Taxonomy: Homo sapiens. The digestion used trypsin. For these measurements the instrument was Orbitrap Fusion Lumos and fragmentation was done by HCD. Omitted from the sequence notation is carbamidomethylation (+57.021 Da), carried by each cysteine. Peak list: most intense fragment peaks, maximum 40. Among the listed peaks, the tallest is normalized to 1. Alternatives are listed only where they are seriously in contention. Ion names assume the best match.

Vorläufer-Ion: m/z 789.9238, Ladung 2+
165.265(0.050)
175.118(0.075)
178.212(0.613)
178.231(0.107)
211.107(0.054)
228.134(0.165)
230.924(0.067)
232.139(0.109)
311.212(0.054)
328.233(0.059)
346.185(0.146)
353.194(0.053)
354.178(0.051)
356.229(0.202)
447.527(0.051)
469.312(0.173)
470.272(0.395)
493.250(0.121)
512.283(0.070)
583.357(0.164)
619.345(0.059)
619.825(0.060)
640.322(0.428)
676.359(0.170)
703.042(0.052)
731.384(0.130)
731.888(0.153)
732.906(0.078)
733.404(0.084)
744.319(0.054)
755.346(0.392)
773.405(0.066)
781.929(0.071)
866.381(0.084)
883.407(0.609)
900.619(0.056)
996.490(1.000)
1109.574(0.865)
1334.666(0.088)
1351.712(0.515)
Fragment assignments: 175.118 = y1; 232.139 = y2; 346.185 = y3; 493.250 = y4; 640.322 = y5; 755.346 = y6; 883.407 = y7; 996.490 = y8; 1109.574 = y9; 1351.712 = y10; 676.359 = y10^2; 228.134 = b2; 470.272 = b3; 583.357 = b4; 866.381 = y7-NH3; 731.384 = y11-H2O^2; 211.107 = b2-NH3; 328.233 = internal-K[GG]L-CO; 356.229 = internal-K[GG]L; 469.312 = internal-K[GG]LL; 731.888 = y11-H2O^2 isotope
Candidate sequences: {"VQK[GG]LLQDFFNGR": 0.99}
Molecular formula: C71H111N21O20
Calculated mass: 1577.8314 Da
Precursor mass error: +1.0 ppm
Share of listed intensity explained: 77%
Cleavages seen: 10 of 11
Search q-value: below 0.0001
From protein: Heat shock 70 kDa protein 1A (HSPA1A, P0DMV8)
Observed mass: 1577.833 Da
Stretches of unproven order: V1-Q2